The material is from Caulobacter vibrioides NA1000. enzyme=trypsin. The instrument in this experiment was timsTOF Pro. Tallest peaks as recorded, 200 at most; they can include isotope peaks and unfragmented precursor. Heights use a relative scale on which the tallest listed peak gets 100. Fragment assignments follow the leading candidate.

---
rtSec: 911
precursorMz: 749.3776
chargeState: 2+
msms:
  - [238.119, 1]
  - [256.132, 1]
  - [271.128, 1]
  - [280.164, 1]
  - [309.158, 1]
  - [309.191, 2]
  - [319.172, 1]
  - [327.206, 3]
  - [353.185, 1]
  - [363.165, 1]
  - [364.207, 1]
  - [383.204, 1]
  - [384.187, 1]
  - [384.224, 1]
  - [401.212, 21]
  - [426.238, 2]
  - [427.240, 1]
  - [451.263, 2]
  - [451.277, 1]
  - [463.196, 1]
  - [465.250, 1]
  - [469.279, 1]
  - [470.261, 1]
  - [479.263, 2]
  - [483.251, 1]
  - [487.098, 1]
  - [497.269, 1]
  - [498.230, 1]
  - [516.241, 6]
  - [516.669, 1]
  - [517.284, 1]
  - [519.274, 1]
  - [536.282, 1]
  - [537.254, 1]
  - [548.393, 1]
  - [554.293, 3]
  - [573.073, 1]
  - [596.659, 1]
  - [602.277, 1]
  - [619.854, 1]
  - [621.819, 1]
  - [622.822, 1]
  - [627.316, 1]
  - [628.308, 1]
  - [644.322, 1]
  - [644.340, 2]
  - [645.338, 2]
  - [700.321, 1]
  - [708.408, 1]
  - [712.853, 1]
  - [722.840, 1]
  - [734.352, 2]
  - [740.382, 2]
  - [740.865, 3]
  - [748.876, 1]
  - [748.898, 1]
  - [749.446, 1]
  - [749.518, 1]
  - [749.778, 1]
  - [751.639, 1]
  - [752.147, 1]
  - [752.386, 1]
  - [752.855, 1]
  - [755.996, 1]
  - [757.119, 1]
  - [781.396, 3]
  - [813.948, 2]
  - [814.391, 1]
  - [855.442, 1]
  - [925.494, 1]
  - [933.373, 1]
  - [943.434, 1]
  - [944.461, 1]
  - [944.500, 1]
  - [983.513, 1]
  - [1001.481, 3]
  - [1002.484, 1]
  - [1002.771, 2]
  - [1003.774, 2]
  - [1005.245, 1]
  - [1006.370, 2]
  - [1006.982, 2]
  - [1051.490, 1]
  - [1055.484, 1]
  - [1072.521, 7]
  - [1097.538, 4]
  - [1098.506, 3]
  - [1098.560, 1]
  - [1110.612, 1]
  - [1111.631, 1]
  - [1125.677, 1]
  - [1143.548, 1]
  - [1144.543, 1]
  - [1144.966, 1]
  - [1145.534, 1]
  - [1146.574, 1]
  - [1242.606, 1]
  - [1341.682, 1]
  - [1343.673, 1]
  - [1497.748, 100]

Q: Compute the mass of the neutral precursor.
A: 1496.741 Da = 2 × (m/z − 1.00728).

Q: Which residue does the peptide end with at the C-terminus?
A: Residue: arginine (R).

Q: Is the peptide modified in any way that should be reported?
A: No.

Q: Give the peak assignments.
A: 1497.748: precursor, 401.212: y3, 1072.521: y9, 516.241: y4, 1097.538: b11, 1001.481: y8, 781.396: y6, 740.865: precursor-17(2+), 554.293: b7, 740.382: precursor-18(2+), 644.340: y5, 479.263: b6-18, 426.238: b5, 645.338: y5+i, 469.279: a6, 238.119: b3-18, 621.819: y11(2+), 627.316: y5-17, 256.132: b3, 1002.484: y8+i, 1143.548: y10, 536.282: b7-18, 1144.543: y10+i, 363.165: int(AAGY), 384.187: y3-17, 383.204: y3-18, 944.461: y7, 498.230: y4-18, 1242.606: y11, 483.251: b10-17(2+), 1055.484: y9-17, 1343.673: y12, 497.269: b6

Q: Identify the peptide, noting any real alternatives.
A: GPTVAAGYHKDPER, 99%